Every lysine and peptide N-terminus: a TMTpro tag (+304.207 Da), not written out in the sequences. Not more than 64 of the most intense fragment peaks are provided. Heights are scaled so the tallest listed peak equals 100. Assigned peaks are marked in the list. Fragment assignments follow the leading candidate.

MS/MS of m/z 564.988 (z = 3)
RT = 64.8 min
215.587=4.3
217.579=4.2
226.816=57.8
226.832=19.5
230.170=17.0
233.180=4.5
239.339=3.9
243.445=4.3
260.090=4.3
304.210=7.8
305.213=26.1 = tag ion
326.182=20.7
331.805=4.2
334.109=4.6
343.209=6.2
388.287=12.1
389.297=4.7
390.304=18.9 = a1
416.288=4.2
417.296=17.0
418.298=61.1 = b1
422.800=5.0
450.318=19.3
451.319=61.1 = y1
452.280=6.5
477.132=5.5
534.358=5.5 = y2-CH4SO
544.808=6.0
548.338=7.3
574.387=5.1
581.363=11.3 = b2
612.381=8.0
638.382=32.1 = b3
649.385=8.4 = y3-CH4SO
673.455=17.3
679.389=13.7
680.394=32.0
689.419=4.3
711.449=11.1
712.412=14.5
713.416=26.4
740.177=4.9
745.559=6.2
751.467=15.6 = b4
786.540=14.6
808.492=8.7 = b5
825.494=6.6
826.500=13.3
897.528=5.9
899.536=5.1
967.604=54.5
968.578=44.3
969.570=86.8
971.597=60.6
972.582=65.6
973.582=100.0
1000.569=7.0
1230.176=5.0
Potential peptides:
1. LYGLGTADM[+15.9949]K | confident, 98%
Modifications: oxidation on M9
Elemental formula: C63[13C]14H127N13[15N]4O22S
Calculated monoisotopic mass: 1691.9413 Da
Bonds covered: 6 of 9
Precursor neutral mass: 1691.942 Da

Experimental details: The enzyme used for digestion was trypsin. Measurements were performed with Orbitrap Fusion Lumos as the instrument.